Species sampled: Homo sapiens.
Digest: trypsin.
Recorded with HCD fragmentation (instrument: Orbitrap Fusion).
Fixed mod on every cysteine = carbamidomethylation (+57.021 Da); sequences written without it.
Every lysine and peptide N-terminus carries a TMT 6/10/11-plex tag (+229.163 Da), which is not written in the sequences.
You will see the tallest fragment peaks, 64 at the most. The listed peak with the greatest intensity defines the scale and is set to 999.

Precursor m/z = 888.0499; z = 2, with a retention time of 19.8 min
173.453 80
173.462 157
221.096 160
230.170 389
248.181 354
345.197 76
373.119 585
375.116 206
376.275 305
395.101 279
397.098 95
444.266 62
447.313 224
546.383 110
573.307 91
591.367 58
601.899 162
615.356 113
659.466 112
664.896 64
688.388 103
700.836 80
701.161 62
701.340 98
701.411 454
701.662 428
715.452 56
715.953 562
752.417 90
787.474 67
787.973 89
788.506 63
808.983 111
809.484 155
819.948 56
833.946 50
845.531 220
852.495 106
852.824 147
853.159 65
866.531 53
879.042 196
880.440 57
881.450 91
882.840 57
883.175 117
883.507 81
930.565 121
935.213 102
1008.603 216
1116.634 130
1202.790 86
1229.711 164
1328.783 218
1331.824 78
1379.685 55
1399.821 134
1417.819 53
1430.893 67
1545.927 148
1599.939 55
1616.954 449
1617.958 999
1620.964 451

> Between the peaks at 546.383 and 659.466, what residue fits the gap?
For a gap of 113.083, the match is leucine or isoleucine (L/I), with residue mass 113.084.

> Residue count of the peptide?
10 residues.

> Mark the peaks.
230.170 (cleaved tag), 345.197 (b1), 376.275 (y1), 444.266 (b2), 447.313 (y2), 546.383 (y3), 573.307 (b3), 601.899 (y7++), 615.356 (b7++), 659.466 (y4), 664.896 (b8++), 715.953 (y9++), 788.506 (y5), 845.531 (y6), 879.042 (p-H2O++), 930.565 (b4), 1116.634 (b6), 1202.790 (y7), 1229.711 (b7), 1328.783 (b8), 1331.824 (y8), 1399.821 (b9), 1430.893 (y9)

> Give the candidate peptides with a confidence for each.
DVEKGELVAK
Chance of being right: 0.99
Other contenders: n/a

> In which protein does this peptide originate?
Retinol dehydrogenase 11 (RDH11, Q8TC12), residues 74 to 83.